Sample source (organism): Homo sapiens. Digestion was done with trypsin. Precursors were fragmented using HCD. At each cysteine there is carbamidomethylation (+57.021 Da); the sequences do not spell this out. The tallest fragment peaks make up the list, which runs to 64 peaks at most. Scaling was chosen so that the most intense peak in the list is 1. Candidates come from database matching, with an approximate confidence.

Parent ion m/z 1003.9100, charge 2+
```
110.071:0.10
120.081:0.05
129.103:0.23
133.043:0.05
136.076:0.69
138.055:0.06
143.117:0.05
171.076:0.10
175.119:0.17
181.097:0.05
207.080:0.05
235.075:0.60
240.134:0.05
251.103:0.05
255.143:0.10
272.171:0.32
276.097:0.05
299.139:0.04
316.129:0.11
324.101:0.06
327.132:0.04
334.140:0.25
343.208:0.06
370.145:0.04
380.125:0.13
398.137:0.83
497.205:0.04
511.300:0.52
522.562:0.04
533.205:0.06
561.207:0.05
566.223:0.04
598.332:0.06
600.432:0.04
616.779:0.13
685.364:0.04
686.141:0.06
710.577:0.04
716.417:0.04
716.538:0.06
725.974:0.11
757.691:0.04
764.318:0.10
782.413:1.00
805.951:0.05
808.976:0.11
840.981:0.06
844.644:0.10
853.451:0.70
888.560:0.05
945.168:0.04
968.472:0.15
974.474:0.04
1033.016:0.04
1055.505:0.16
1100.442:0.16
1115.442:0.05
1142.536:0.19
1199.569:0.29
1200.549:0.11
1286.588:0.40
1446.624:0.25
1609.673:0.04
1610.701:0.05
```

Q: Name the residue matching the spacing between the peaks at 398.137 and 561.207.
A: That is a gap of 163.070, so it matches tyrosine (Y) (residue mass 163.063).

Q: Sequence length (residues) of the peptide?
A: It contains 19 residues.

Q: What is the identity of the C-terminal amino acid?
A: R, arginine.

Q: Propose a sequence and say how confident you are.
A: M[Oxidation]SYYCSGSSDAPSSPAAPR (confidence 0.90)

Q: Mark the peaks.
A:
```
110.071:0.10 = ?
120.081:0.05 = ?
129.103:0.23 = ?
133.043:0.05 = imm C(cam)
136.076:0.69 = imm Y
138.055:0.06 = ?
143.117:0.05 = ?
171.076:0.10 = b2-CH4SO
175.119:0.17 = y1
181.097:0.05 = ?
207.080:0.05 = a2
235.075:0.60 = b2
240.134:0.05 = int PAA
251.103:0.05 = int SY
255.143:0.10 = y2-NH3
272.171:0.32 = y2
276.097:0.05 = ?
299.139:0.04 = int YY-CO
316.129:0.11 = ?
324.101:0.06 = int YC
327.132:0.04 = int YY
334.140:0.25 = b3-CH4SO
343.208:0.06 = y3
370.145:0.04 = a3
380.125:0.13 = b3-H2O
398.137:0.83 = b3
497.205:0.04 = b4-CH4SO
511.300:0.52 = y5
522.562:0.04 = ?
533.205:0.06 = a4
561.207:0.05 = b4
566.223:0.04 = ?
598.332:0.06 = y6
600.432:0.04 = ?
616.779:0.13 = ?
685.364:0.04 = y7
686.141:0.06 = ?
710.577:0.04 = ?
716.417:0.04 = ?
716.538:0.06 = ?
725.974:0.11 = ?
757.691:0.04 = ?
764.318:0.10 = ?
782.413:1.00 = y8
805.951:0.05 = ?
808.976:0.11 = ?
840.981:0.06 = ?
844.644:0.10 = ?
853.451:0.70 = y9
888.560:0.05 = ?
945.168:0.04 = ?
968.472:0.15 = y10
974.474:0.04 = ?
1033.016:0.04 = ?
1055.505:0.16 = y11
1100.442:0.16 = ?
1115.442:0.05 = ?
1142.536:0.19 = y12
1199.569:0.29 = y13
1200.549:0.11 = ?
1286.588:0.40 = y14
1446.624:0.25 = y15
1609.673:0.04 = y16
1610.701:0.05 = ?
```